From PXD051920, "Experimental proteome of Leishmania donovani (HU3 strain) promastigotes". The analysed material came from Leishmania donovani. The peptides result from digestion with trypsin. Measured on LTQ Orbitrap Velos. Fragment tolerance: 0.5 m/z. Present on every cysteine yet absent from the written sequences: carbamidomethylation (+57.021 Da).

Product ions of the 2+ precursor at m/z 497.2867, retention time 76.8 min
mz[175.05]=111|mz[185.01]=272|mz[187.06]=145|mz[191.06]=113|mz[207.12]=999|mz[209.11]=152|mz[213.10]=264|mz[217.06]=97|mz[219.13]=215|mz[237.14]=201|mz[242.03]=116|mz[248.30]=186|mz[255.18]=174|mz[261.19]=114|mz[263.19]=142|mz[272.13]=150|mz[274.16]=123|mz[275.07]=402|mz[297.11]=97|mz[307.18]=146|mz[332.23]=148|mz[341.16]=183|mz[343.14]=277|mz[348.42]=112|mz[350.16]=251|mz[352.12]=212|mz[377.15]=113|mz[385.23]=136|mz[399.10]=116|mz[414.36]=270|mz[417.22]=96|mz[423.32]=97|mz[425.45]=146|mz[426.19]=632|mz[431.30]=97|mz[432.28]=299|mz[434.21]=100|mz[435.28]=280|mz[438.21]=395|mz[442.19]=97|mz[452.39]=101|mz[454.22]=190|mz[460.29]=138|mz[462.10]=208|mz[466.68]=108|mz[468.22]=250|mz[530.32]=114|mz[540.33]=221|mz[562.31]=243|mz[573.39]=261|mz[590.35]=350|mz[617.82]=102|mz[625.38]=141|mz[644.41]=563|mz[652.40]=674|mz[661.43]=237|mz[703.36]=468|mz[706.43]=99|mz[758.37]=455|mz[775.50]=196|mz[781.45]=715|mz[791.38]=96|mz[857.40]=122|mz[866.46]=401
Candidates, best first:
#1 VLQLYETK (prob. 0.90)
Chemical formula: C46H76N10O14
Theoretical neutral mass: 992.5542 Da
Share of listed intensity explained: 13%
Bonds covered: 5 of 7
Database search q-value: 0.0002
Measured neutral mass: 992.559 Da
Order taken from the database: V1-L2, T7-K8
What each peak is:
248.30,y2
377.15,y3
540.33,y4
781.45,y6
213.10,b2
341.16,b3
454.22,b4